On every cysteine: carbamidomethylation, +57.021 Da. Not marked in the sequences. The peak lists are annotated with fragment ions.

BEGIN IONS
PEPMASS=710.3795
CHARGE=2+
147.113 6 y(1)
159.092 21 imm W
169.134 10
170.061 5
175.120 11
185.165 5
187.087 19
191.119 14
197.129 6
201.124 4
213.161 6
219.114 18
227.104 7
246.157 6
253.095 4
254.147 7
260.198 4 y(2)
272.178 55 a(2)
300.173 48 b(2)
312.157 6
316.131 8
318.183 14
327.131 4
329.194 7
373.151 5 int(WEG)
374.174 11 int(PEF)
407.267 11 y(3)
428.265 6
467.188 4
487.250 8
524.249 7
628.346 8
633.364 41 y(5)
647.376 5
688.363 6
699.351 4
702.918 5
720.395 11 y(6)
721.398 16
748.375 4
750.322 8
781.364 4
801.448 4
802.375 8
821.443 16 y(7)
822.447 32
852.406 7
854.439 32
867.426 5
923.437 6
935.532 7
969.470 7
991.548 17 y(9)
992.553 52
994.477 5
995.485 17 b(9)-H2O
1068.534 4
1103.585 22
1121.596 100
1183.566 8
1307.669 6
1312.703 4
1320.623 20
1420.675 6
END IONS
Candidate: LWEGLTSPEFLK
Match probability: 99%
Also possible: none close
Modifications: none | Formula: C68H102N14O19 | Theoretical neutral mass: 1418.7446 Da | Explained intensity: 31% | Bond coverage: 8 of 11 | Neutral mass: 1418.744 Da

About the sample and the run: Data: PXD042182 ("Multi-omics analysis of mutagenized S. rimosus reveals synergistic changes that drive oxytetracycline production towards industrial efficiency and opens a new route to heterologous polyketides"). This one is from Streptomyces rimosus subsp. rimosus. The sample: material: cells. The peptides result from digestion with trypsin. Run on Q Exactive HF. Fragments with a clear isotope pattern were recalculated as singly charged ions.